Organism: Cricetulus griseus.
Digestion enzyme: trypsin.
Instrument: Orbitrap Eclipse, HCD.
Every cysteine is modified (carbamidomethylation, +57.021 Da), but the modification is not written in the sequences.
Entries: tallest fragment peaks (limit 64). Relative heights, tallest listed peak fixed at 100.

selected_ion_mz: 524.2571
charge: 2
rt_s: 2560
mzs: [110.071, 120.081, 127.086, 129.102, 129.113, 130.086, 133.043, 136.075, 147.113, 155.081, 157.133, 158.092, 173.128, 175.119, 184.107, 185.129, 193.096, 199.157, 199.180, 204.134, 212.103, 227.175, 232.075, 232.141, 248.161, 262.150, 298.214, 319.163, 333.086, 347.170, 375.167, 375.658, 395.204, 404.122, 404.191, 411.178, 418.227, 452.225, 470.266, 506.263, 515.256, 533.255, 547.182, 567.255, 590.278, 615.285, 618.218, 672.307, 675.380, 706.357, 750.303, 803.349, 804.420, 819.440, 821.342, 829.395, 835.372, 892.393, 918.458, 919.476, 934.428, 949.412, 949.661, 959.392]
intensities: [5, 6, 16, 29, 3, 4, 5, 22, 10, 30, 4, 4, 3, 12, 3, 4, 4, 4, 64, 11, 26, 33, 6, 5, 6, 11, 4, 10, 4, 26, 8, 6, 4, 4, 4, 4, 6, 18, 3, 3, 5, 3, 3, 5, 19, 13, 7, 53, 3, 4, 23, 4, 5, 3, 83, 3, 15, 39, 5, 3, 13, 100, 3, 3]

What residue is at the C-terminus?
Lysine, written K.

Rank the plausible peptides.
LLACGDVDGK [confident, 99%]

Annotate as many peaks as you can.
129.10	y1-H2O
130.09	y1-NH3
133.04	Imm-C(cam)
147.11	y1
199.18	a2
204.13	y2
227.18	b2
298.21	b3
319.16	y3
333.09	int CGD
375.66	y7²⁺
404.12	int ACGD
411.18	y8²⁺
418.23	y4
515.26	b5
533.26	y5
590.28	y6
750.30	y7
803.35	y8-H2O
821.34	y8
934.43	y9

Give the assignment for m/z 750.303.
m/z 750.303 is y7: the last 7 residues (CGDVDGK), charge 1+.

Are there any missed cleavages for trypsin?
Count: 0.

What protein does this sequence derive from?
CWF19-like protein 1 (Cwf19l1, A0A061IHC6), residues 8 to 17.